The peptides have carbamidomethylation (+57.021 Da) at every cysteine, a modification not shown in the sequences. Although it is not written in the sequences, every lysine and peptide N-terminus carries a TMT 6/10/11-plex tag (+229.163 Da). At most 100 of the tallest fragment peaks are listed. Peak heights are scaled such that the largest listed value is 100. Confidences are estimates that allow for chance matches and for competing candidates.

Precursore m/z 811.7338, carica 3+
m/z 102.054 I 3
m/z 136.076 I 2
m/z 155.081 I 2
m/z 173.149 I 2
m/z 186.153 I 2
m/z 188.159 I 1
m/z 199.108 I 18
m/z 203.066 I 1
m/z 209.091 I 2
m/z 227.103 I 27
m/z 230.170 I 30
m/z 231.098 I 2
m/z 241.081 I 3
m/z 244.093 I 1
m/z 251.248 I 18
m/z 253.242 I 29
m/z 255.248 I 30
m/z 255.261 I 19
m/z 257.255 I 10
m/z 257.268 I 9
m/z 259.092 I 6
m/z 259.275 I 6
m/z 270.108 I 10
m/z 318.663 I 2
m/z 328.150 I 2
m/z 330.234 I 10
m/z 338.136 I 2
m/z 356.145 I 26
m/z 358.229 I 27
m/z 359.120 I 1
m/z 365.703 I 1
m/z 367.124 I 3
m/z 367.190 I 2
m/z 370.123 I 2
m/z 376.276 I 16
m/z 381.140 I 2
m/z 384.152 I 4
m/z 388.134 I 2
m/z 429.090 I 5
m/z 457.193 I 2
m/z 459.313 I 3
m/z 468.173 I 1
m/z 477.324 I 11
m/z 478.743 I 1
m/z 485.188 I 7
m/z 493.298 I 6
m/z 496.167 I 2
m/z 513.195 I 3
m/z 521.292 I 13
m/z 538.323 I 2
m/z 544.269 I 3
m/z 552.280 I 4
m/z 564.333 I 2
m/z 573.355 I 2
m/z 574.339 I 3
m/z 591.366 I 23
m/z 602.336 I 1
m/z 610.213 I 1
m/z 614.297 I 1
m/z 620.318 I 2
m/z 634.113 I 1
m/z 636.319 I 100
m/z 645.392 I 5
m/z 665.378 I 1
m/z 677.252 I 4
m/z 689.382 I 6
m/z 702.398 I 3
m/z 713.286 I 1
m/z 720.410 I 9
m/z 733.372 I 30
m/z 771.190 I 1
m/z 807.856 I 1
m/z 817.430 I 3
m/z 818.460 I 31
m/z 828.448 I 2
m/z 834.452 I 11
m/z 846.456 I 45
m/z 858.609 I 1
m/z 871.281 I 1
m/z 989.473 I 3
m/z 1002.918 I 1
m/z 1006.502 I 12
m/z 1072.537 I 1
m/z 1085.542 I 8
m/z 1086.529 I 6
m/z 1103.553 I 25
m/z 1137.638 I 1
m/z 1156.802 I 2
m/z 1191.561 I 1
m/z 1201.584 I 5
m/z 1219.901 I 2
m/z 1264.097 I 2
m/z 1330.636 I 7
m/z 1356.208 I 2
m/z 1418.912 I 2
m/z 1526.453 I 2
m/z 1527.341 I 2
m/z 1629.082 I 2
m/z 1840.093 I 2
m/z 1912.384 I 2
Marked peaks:
376.276  y1 +K
477.324  y2 +T
591.366  y3 +N
720.410  y4 +E
834.452  y5 +N
1006.502  y7 +GD
1103.553  y8 +P
552.280  y8²⁺
358.229  b1 +Q
521.292  b2 +Y
636.319  b3 +D
733.372  b4 +P
846.456  b5 +L
1201.584  b8 +PEE
1330.636  b9 +E
459.313  y2-H2O
573.355  y3-H2O
574.339  y3-NH3
702.398  y4-H2O
817.430  y5-NH3
989.473  y7-NH3
1085.542  y8-H2O
1086.529  y8-NH3
828.448  b5-H2O
330.234  a1
493.298  a2
818.460  a5
155.081  internal PG
199.108  internal PE-CO
209.091  internal PE-H2O
227.103  internal PE
231.098  internal EE-CO
241.081  internal EE-H2O
244.093  internal NE
259.092  internal EE
270.108  internal PGD
338.136  internal PEE-H2O
356.145  internal PEE
359.120  internal DNE
370.123  internal EEE-H2O
384.152  internal PGDN
388.134  internal EEE
485.188  internal PEEE
513.195  internal PGDNE
102.054  E immonium
136.076  Y immonium
230.170  intact tag
Proposed peptide: QYDPLPEEEPGDNENTK
Est. probability: 99%
Other possibilities: nothing close
Formula: C99[13C]8H163N23[15N]2O39; Monoisotopic mass: 2432.1749 Da; Mass error: +1.9 ppm; Share of listed intensity explained: 73%; Backbone bonds with an ion: 13 of 16; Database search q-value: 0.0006

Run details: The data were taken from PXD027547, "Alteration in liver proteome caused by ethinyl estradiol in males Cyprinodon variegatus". In terms of species, the sample is from Cyprinodon variegatus. Conditions of this sample: run type: fraction series; material: liver; sex: male; TMT mix: 5 ethinyl estradiol 100 ng/L pools and 5 solvent control (DMSO) pools; time: 7 days exposure. Cleavage enzyme: trypsin. The instrument used was LTQ Orbitrap Elite.